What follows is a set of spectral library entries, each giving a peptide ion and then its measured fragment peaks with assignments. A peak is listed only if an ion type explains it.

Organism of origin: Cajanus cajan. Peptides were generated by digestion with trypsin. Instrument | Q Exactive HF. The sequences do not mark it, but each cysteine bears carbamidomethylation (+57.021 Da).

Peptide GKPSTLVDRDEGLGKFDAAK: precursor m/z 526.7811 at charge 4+
(911.470 100%) <y17 2+>
(186.124 98%) <b2>
(147.113 87%) <y1>
(289.186 63%) <y3>
(867.954 62%) <y16 2+>
(551.281 60%) <y5>
(761.390 58%) <y14 2+ isotope>
(130.086 58%) <y1-NH3>
(817.431 56%) <y15 2+>
(157.097 54%) <PS-CO internal>
(169.097 49%) <b2-NH3>
(760.888 44%) <y14 2+>
(736.397 40%) <y7>
(268.129 39%) <PST-H2O internal>
(167.082 38%) <PS-H2O internal>
(185.092 34%) <PS internal>
(653.841 22%) <y12 2+>
(284.159 19%) <b6-NH3 2+>
(711.360 19%) <y13 2+>
(283.177 17%) <b3>
(218.150 16%) <y2>
(200.139 16%) <y2-H2O>
(404.213 15%) <y4>
(286.139 14%) <PST internal>
(902.470 14%) <y17-H2O 2+>
(189.087 10%) <ST internal>
Estimated probability: 99%

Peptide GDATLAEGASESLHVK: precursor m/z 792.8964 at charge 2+
(1127.569 100%) <y11>
(927.488 85%) <y9>
(1056.533 70%) <y10>
(327.129 44%) <b4-H2O>
(383.239 33%) <y3>
(799.434 30%) <y7>
(1240.650 20%) <y12>
(440.213 18%) <b5-H2O>
(244.093 16%) <b3>
(237.135 16%) <HV internal>
(345.140 15%) <b4>
(870.467 14%) <y8>
(187.144 13%) <TL-CO internal>
(583.356 12%) <y5>
(1038.517 11%) <y10-H2O>
(173.092 7%) <AT internal>
(147.113 6%) <y1>
(215.139 6%) <TL internal>
(529.261 5%) <b6>
(185.129 5%) <LA internal>
(430.228 5%) <a5>
(155.082 5%) <AT-H2O internal>
(712.394 5%) <y6>
(496.324 5%) <y4>
(519.762 4%) <y10-H2O 2+>
(458.224 4%) <b5>
(209.139 4%) <HV-CO internal>
(145.097 4%) <AT-CO internal>
Estimated probability: 99%